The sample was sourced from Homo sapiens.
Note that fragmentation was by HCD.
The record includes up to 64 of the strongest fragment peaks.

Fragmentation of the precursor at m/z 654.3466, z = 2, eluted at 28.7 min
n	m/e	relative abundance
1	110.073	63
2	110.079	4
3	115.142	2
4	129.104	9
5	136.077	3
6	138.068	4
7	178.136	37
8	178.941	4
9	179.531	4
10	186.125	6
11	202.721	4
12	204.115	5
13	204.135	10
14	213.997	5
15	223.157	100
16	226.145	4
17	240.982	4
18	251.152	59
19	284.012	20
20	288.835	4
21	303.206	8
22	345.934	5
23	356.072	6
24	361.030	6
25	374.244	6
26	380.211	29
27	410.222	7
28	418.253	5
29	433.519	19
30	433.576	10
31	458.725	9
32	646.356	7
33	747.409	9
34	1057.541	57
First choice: HIFYTGNTAVGK
Confidence: 99%
Molecular formula: C60H90N16O17; Monoisotopic mass: 1306.6670 Da; Intensity explained: 70%; Bonds covered: 6 of 11; Protein match: Aldehyde dehydrogenase family 3 member A2 (ALDH3A2, P51648); Residues: 180-191; Taxon: Homo sapiens; Neutral mass: 1306.679 Da
Labelled peaks: 204.135 y2, 303.206 y3, 374.244 y4, 646.356 y7, 747.409 y8, 1057.541 y10, 251.152 b2, 129.104 y1-18, 186.125 y2-18, 380.211 b3-18, 458.725 b8-18^2, 223.157 a2, 110.073 imm. H, 136.077 imm. Y